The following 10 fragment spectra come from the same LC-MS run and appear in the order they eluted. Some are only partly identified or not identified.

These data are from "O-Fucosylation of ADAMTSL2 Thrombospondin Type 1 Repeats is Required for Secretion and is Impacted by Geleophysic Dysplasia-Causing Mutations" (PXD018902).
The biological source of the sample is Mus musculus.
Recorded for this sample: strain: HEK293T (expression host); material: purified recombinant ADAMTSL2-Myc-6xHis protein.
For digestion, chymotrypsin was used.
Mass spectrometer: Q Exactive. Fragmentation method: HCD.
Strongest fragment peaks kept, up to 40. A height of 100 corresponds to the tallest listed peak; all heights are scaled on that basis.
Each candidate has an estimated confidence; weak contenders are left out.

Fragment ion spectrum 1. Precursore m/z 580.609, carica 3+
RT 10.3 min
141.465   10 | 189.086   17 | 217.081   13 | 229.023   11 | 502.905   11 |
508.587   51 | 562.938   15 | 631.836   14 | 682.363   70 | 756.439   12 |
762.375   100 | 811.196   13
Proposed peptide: SEC[Carbamidomethyl]TAKC[Carbamidomethyl]GERSVVTR (possible)
Marked peaks: {"y13++": 762.375, "y12++": 682.363, "y13+++": 508.587, "a2": 189.086, "y11++": 631.836, "b2": 217.081}

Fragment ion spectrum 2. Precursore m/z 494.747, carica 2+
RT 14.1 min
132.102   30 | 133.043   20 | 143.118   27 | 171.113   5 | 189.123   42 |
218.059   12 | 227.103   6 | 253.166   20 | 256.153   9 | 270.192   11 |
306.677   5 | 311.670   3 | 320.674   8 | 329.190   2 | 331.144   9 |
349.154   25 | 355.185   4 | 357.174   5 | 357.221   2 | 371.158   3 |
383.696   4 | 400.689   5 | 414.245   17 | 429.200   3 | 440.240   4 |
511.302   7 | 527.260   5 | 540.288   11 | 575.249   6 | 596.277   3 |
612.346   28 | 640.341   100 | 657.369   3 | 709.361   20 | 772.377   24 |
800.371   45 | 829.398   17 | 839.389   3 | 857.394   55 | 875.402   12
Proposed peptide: IRSGPEC[Carbamidomethyl]GL (confident)
Marked peaks: {"b6": 640.341, "b8": 857.394, "b7": 800.371, "y2": 189.123, "y1": 132.102, "a6": 612.346, "y3": 349.154, "a7": 772.377, "b2-NH3": 253.166, "imm C(cam)": 133.043, "a8": 829.398, "b4": 414.245, "y8": 875.402, "internal-C[Carbamidomethyl]G": 218.059, "b2": 270.192, "y3-H2O": 331.144, "b5++": 256.153, "b6++": 320.674, "b5": 511.302, "internal-PE": 227.103, "y5": 575.249, "y2-H2O": 171.113, "b7++": 400.689, "b8++": 429.200, "b8-H2O": 839.389, "internal-SGPE": 371.158, "b6-H2O++": 311.670, "b3": 357.221}

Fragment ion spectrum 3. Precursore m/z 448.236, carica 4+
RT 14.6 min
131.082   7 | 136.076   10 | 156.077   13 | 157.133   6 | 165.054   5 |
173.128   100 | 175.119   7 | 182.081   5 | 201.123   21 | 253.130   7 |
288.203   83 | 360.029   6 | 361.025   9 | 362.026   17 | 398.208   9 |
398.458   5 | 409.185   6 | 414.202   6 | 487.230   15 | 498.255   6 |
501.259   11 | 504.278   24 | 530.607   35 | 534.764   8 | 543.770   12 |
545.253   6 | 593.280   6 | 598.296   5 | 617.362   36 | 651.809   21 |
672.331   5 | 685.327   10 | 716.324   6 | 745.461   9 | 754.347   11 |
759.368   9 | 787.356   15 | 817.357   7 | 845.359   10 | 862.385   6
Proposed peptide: TVPARDGTSC[Carbamidomethyl]KLTDLR (probable)
Marked peaks: {"a2": 173.128, "y2": 288.203, "y5": 617.362, "y14+++": 530.607, "y4": 504.278, "b2": 201.123, "y14++++": 398.208, "y6": 745.461, "y1": 175.119, "y13+++": 498.255, "y14++++ M+1": 398.458, "internal-PARDGT": 598.296}

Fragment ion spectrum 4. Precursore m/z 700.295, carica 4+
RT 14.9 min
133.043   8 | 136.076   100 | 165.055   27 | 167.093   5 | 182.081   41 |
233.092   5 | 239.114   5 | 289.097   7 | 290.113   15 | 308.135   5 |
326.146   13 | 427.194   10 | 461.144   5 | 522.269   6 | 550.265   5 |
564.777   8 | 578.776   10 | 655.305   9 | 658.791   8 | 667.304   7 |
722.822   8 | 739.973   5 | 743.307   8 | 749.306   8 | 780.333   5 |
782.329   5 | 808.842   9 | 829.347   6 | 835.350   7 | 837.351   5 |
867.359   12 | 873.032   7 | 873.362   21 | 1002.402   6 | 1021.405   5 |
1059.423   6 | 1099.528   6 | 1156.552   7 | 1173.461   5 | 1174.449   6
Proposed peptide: STHTLDK[Carbamidomethyl]C[Carbamidomethyl]GVC[Carbamidomethyl]QGDGSSC[Carbamidomethyl]THVTGNY (unlikely); STHTLDKC[Carbamidomethyl]GVC[Carbamidomethyl]QGDGSSC[Carbamidomethyl]TH[Carbamidomethyl]VTGNY (unlikely)
Marked peaks (top candidate): {"imm Y": 136.076, "y1": 182.081, "b24+++ M+1": 873.362, "b3": 326.146, "b10++": 578.776, "b4": 427.194, "b14++": 808.842, "b6": 655.305, "imm C(cam)": 133.043, "b12++": 722.822, "b11++": 658.791, "b20+++": 749.306, "b10": 1156.552, "b24+++": 873.032, "internal-C[Carbamidomethyl]Q": 289.097, "b5-H2O": 522.269, "internal-C[Carbamidomethyl]QGD": 461.144, "b15++": 837.351, "b21+++": 782.329, "b3-H2O": 308.135, "y9-NH3": 1021.405, "internal-TH": 239.114}

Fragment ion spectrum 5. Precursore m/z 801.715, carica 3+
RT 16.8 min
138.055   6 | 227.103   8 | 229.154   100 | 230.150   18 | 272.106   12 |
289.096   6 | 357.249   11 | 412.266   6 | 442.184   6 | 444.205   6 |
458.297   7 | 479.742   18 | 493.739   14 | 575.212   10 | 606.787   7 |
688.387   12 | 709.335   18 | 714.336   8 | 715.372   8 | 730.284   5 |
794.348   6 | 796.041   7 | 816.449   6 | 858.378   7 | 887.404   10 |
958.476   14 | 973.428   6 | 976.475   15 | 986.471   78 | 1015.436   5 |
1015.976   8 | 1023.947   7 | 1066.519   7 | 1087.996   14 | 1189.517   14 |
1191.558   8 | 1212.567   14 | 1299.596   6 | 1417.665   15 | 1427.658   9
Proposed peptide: C[Pyro-carbamidomethyl]KTSDGRVVPESQC[Carbamidomethyl]QTETKPL (likely)
Marked peaks: {"y2": 229.154, "b9": 986.471, "internal-KT": 230.150, "y8-H2O++": 479.742, "y12++": 709.335, "y8": 976.475, "y12": 1417.665, "b11": 1212.567, "b9++": 493.739, "b19++": 1087.996, "a9": 958.476, "y6": 688.387, "b2": 272.106, "y3": 357.249, "b5": 575.212, "b8": 887.404, "b13": 1427.658, "y10": 1191.558, "b13++": 714.336, "internal-PE": 227.103, "b15++": 858.378, "y19++": 1066.519, "parent-NH3+++": 796.041, "y4": 458.297, "b11++": 606.787, "b18++": 1023.947, "b8++": 444.205, "y7": 816.449, "b12": 1299.596, "internal-QC[Carbamidomethyl]": 289.096, "internal-GRVV": 412.266, "b14++": 794.348, "b17++": 973.428, "b18-NH3++": 1015.436, "internal-PESQC[Carbamidomethyl]Q": 730.284}

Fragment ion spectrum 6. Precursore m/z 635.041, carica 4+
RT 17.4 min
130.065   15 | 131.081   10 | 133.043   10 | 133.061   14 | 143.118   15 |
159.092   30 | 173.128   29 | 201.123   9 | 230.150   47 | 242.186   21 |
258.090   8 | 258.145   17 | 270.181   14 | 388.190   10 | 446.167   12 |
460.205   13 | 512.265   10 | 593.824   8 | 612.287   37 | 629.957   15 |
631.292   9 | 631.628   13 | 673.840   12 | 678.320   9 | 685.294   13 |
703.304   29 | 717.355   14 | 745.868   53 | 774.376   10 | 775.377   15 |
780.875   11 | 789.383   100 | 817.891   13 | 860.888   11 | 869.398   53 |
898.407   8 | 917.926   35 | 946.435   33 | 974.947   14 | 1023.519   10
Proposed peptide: [Carbamidomethyl]-TVSDWGPC[Carbamidomethyl]SGSC[Carbamidomethyl]GQGRTIRHVY (unlikely)
Marked peaks: {"y14++": 789.383, "y13++": 745.868, "y15++": 869.398, "a2": 230.150, "y16+++": 612.287, "y16++": 917.926, "y17++": 946.435, "imm W": 159.092, "b6": 703.304, "b2": 258.145, "y12++": 717.355, "b4": 460.205, "b6-H2O": 685.294, "y17+++ M+1": 631.628, "internal-SDWG": 446.167, "y11++": 673.840, "y15-NH3++": 860.888, "y14-NH3++": 780.875, "a1": 131.081, "imm C(cam)": 133.043, "y17+++": 631.292, "internal-PC[Carbamidomethyl]": 258.090, "y10++": 593.824}

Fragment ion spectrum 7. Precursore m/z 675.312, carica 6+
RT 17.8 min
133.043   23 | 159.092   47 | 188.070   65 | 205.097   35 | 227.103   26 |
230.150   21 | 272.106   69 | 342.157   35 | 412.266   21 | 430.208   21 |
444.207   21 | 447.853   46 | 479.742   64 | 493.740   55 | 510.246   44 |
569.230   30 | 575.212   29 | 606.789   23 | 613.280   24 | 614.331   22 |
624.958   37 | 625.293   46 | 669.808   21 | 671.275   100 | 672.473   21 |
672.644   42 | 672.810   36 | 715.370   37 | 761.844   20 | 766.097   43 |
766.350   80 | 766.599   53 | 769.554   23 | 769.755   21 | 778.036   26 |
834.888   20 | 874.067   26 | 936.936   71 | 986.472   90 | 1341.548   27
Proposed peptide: C[Pyro-carbamidomethyl]KTSDGRVVPESQC[Carbamidomethyl]QTETKPLAIHPC[Carbamidomethyl]GDKNC[Carbamidomethyl]PAHW (possible)
Marked peaks: {"y11++": 671.275, "b9": 986.472, "y16++": 936.936, "b2": 272.106, "b9++": 493.740, "imm W": 159.092, "y16+++ M+1": 625.293, "y11+++": 447.853, "y4": 510.246, "parent-NH3^6 M+1": 672.644, "y16+++": 624.958, "parent-NH3^6 M+2": 672.810, "y2": 342.157, "y1": 205.097, "b5": 575.212, "y11": 1341.548, "y20+++": 778.036, "internal-PE": 227.103, "y22+++": 874.067, "imm C(cam)": 133.043, "b11++": 606.789, "internal-GRVV": 412.266, "internal-KT": 230.150, "parent-NH3^6": 672.473, "b8++": 444.207}

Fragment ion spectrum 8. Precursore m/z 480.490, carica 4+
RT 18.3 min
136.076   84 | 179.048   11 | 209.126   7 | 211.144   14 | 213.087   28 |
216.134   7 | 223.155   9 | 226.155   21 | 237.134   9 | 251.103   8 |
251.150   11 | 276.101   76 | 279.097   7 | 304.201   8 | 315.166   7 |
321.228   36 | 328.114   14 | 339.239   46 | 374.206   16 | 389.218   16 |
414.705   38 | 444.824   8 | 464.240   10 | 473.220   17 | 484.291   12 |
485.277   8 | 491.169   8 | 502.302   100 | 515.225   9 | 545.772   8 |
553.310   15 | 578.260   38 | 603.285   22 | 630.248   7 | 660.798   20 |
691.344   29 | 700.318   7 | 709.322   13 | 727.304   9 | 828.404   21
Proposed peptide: KPLYPDDYVHISSKPC[Carbamidomethyl] (confident)
Marked peaks: {"b4": 502.302, "imm Y": 136.076, "y2": 276.101, "b3": 339.239, "y5": 578.260, "y7++": 414.705, "b3-H2O": 321.228, "y6": 691.344, "internal-PD": 213.087, "y10++": 603.285, "y7": 828.404, "b2": 226.155, "y11++": 660.798, "y12+++": 473.220, "internal-PLY": 374.206, "internal-PL": 211.144, "internal-PDD": 328.114, "y12++": 709.322, "b4-H2O": 484.291, "internal-HI": 251.150, "y1": 179.048, "y8++": 464.240, "internal-PDDYVH": 727.304, "internal-HI-CO": 223.155, "internal-DYVH": 515.225, "internal-VH": 237.134, "y9++": 545.772, "internal-DY-CO": 251.103, "b4-NH3": 485.277, "y12-H2O++": 700.318, "internal-DY": 279.097, "internal-SK": 216.134, "b2-NH3": 209.126}

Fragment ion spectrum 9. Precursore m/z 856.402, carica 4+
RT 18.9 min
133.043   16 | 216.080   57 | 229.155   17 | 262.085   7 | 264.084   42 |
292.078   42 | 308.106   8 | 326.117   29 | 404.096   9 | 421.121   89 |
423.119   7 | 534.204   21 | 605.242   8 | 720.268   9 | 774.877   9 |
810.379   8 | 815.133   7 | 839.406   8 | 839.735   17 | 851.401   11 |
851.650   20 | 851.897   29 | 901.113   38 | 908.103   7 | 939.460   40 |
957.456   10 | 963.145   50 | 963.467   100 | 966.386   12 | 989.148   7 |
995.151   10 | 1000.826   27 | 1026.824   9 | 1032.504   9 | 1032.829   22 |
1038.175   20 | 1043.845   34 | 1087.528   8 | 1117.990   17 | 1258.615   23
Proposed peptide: C[Carbamidomethyl]MELAN[Deamidated]GKPQIRSGPEC[Carbamidomethyl]GLARKPPEESTC[Carbamidomethyl]F via the M+2 peak (probable)
Marked peaks: {"b3": 421.121, "a2": 264.084, "b2": 292.078, "y25+++": 939.460, "y24+++": 901.113, "y28+++": 1043.845, "parent-NH3++++ M+1": 851.897, "y2": 326.117, "y27+++": 1000.826, "y22++": 1258.615, "b28+++ M+1": 1032.829, "b4": 534.204, "parent-NH3++++": 851.650, "y22+++ M+1": 839.735, "a1": 133.043, "y8": 966.386, "parent-H2O++++": 851.401, "b28+++": 1032.504, "b6": 720.268, "b5": 605.242, "y29+++": 1087.528, "y22+++": 839.406, "y2-H2O": 308.106, "internal-TC[Carbamidomethyl]": 262.085}

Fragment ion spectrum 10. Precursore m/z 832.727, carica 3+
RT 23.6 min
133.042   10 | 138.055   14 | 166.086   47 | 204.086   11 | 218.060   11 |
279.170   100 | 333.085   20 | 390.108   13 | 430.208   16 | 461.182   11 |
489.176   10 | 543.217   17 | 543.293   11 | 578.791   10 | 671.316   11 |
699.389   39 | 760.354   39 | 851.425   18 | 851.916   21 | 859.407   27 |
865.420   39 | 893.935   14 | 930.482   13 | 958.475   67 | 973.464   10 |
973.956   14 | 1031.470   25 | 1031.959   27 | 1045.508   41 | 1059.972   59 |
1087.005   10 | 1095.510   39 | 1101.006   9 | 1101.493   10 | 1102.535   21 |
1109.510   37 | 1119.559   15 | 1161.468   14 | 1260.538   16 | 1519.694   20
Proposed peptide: [Carbamidomethyl]-TDLRGVC[Carbamidomethyl]VSGKC[Carbamidomethyl]EPIGC[Carbamidomethyl]DGVLF (possible); TD[Carbamidomethyl]LRGVC[Carbamidomethyl]VSGKC[Carbamidomethyl]EPIGC[Carbamidomethyl]DGVLF (unlikely)
Marked peaks (top candidate): {"y2": 279.170, "b8": 958.475, "b19++": 1059.972, "y1": 166.086, "b9": 1045.508, "b13++": 760.354, "b15++": 865.420, "b6": 699.389, "b20++": 1109.510, "b7": 859.407, "b18++": 1031.470, "b10": 1102.535, "internal-GC[Carbamidomethyl]D": 333.085, "b13": 1519.694, "b7++": 430.208, "b17++": 973.956, "b16++": 893.935, "internal-GC[Carbamidomethyl]DG": 390.108, "a8": 930.482, "b4": 543.293, "internal-GC[Carbamidomethyl]": 218.060, "imm C(cam)": 133.042, "b20-NH3++": 1101.006}